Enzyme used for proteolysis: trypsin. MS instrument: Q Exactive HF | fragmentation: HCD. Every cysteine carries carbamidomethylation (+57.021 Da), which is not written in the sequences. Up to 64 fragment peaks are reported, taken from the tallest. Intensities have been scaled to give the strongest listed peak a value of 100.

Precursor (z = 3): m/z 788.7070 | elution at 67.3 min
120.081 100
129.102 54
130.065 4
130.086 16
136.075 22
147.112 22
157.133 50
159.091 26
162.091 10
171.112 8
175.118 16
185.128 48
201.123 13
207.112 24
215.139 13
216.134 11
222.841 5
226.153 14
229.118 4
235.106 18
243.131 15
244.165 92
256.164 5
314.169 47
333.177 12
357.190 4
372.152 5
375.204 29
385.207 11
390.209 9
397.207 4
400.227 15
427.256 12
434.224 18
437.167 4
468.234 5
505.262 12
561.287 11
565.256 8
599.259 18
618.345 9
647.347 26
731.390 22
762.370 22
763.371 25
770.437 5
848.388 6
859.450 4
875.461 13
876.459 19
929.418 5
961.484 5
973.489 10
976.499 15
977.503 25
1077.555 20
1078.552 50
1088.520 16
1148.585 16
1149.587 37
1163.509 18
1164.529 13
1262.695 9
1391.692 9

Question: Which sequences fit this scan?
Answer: FSDSKPLGSEDIDNQGLWMPK (99%)

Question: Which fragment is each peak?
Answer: 120.081 -> immonium F, 244.165 -> y2, 129.102 -> y1-H2O, 375.204 -> y3, 159.091 -> immonium W, 207.112 -> a2, 147.112 -> y1, 731.390 -> y6, 1163.509 -> b11, 235.106 -> b2, 1088.520 -> y9, 130.086 -> y1-NH3, 226.153 -> y2-H2O, 561.287 -> y4, 973.489 -> y8, 565.256 -> b5, 357.190 -> internal-GLW, 437.167 -> b4, 859.450 -> y7

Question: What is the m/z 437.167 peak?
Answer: It is b4 at m/z 437.167: the first 4 residues (FSDS), charge 1+.

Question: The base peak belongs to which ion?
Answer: You are looking at immonium F at m/z 120.081, which corresponds to the immonium ion of phenylalanine.

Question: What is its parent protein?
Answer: MKIAA0187 protein (Bms1, Q6ZQH0), residues 400 to 420.

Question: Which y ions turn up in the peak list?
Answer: y1, y2, y3, y4, y6, y7, y8 and y9.